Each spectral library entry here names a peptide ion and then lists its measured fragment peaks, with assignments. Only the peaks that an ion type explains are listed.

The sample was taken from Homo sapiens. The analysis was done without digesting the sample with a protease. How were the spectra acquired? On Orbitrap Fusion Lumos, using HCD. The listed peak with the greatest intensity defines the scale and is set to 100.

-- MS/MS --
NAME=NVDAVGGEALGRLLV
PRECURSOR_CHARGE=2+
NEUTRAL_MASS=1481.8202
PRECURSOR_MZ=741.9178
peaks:
  m/z:186.124 int:39 label:a2
  m/z:187.071 int:6 label:internal-DA
  m/z:214.119 int:26 label:b2
  m/z:286.139 int:5 label:internal-VDA
  m/z:312.118 int:3 label:b3-NH3
  m/z:329.145 int:24 label:b3
  m/z:383.156 int:5 label:b4-NH3
  m/z:400.183 int:31 label:b4
  m/z:471.256 int:3 label:a5
  m/z:499.252 int:7 label:b5
  m/z:557.377 int:11 label:y5
  m/z:570.293 int:4 label:b12++
  m/z:670.463 int:5 label:y6
  m/z:870.538 int:6 label:y8
  m/z:927.562 int:16 label:y9
  m/z:966.572 int:4 label:y10-H2O
  m/z:984.583 int:100 label:y10
  m/z:1083.651 int:32 label:y11
  m/z:1139.576 int:5 label:b12
  m/z:1154.694 int:11 label:y12
  m/z:1155.695 int:11 label:y12 isotope
  m/z:1269.715 int:32 label:y13
Confidence: firm

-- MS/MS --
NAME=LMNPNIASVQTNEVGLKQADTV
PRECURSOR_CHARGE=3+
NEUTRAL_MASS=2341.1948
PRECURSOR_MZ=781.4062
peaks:
  m/z:118.086 int:17 label:y1
  m/z:201.123 int:16 label:y2-H2O
  m/z:212.103 int:51 label:internal-NP
  m/z:216.098 int:15 label:internal-TN
  m/z:217.137 int:50 label:a2
  m/z:219.134 int:47 label:y2
  m/z:228.134 int:15 label:internal-NI
  m/z:245.132 int:47 label:b2
  m/z:325.187 int:29 label:internal-PNI
  m/z:345.140 int:15 label:internal-TNE
  m/z:359.174 int:47 label:b3
  m/z:396.224 int:22 label:internal-PNIA
  m/z:439.232 int:17 label:internal-NPNI
  m/z:661.353 int:48 label:y6
  m/z:666.328 int:23 label:b6-NH3
  m/z:683.357 int:40 label:b6
  m/z:754.393 int:17 label:b7
  m/z:774.436 int:17 label:y7
  m/z:813.448 int:33 label:y8-H2O
  m/z:831.458 int:100 label:y8
  m/z:841.430 int:23 label:b8
  m/z:930.527 int:51 label:y9
  m/z:940.494 int:18 label:b9
  m/z:1059.569 int:14 label:y10
  m/z:1274.670 int:18 label:y12
Confidence: firm

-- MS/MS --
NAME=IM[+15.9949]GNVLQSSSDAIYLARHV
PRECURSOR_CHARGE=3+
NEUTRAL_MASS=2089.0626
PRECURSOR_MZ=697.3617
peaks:
  m/z:136.076 int:52 label:imm(Y)
  m/z:242.150 int:22 label:internal-LQ
  m/z:255.145 int:21 label:y2
  m/z:261.127 int:19 label:b2
  m/z:418.175 int:16 label:internal-M[+15.9949]GNV
  m/z:482.284 int:25 label:y4
  m/z:531.260 int:28 label:b5
  m/z:595.365 int:37 label:y5
  m/z:644.344 int:18 label:b6
  m/z:659.843 int:32 label:y12++
  m/z:715.359 int:16 label:y13-NH3++
  m/z:758.432 int:100 label:y6
  m/z:780.414 int:54 label:y14++
  m/z:871.514 int:26 label:y7
  m/z:915.477 int:42 label:y17++
  m/z:942.556 int:17 label:y8
  m/z:1144.611 int:32 label:y10
  m/z:1231.644 int:18 label:y11
  m/z:1318.681 int:52 label:y12
Confidence: firm

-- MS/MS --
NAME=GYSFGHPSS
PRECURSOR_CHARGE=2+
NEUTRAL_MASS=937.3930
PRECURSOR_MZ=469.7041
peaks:
  m/z:110.071 int:12 label:imm(H)
  m/z:120.081 int:18 label:imm(F)
  m/z:136.076 int:65 label:imm(Y)
  m/z:167.093 int:6 label:internal-GH-CO
  m/z:185.092 int:5 label:internal-PS
  m/z:193.097 int:100 label:a2
  m/z:195.088 int:6 label:internal-GH
  m/z:221.092 int:15 label:b2
  m/z:290.135 int:25 label:y3
  m/z:342.157 int:9 label:internal-FGH
  m/z:409.185 int:5 label:y4-H2O
  m/z:429.188 int:37 label:internal-SFGH
  m/z:484.216 int:17 label:y5
  m/z:631.284 int:13 label:y6
  m/z:700.304 int:4 label:y7-H2O
  m/z:718.316 int:46 label:y7
Confidence: firm